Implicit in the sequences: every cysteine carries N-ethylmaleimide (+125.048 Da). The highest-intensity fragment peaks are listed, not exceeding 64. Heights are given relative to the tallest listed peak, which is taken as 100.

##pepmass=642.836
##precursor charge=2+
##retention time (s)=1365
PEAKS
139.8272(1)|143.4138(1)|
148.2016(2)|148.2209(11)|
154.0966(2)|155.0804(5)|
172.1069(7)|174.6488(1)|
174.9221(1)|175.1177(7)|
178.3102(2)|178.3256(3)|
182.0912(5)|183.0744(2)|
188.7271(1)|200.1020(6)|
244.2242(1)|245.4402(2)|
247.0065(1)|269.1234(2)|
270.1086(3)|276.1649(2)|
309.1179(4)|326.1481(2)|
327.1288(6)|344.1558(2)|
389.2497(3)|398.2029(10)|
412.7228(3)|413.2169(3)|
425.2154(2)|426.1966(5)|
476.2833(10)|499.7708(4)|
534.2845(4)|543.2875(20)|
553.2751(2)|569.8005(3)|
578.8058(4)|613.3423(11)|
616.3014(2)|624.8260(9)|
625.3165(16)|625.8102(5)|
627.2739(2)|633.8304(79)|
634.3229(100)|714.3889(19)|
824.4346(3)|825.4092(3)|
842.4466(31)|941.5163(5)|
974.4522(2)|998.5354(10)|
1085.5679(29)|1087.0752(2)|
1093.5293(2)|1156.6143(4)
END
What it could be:
  QASGVQTHSLTR: 0.99
Mods: none | Formula: C52H89N19O19 | Share of listed intensity explained: 82% | Cleavages seen: 11 of 11 | Neutral mass: 1283.657 Da | Peptide ends: one end was not made by the enzyme | Residues whose order the peaks leave open: none
Fragment annotation: 172.1069 (a2+) | 175.1177 (y1+) | 182.0912 (b2-H2O+) | 183.0744 (b2-NH3+) | 200.1020 (b2+) | 269.1234 (b3-H2O+) | 270.1086 (b3-NH3+) | 276.1649 (y2+) | 326.1481 (b4-H2O+) | 327.1288 (b4-NH3+) | 344.1558 (b4+) | 389.2497 (y3+) | 412.7228 (y7-H2O++) | 413.2169 (y7-NH3++) | 425.2154 (b5-H2O+) | 426.1966 (b5-NH3+) | 476.2833 (y4+) | 499.7708 (y9++) | 534.2845 (y10-H2O++) | 543.2875 (y10++) | 553.2751 (b6-H2O+) | 569.8005 (y11-H2O++) | 578.8058 (y11++) | 613.3423 (y5+) | 633.8304 (precursor-H2O++) | 634.3229 (precursor-NH3++) | 714.3889 (y6+) | 824.4346 (y7-H2O+) | 842.4466 (y7+) | 941.5163 (y8+) | 998.5354 (y9+) | 1085.5679 (y10+) | 1093.5293 (b11-NH3+) | 1156.6143 (y11+)

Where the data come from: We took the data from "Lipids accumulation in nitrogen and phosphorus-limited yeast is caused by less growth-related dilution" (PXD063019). The study covers Yarrowia lipolytica and Rhodotorula toruloides. Recorded for this sample: strain: IFO0880; material: cells; method: label-free data-dependent acquisition, Orbitrap Fusion Lumos. The proteins had been digested by trypsin. The fragments were produced by HCD.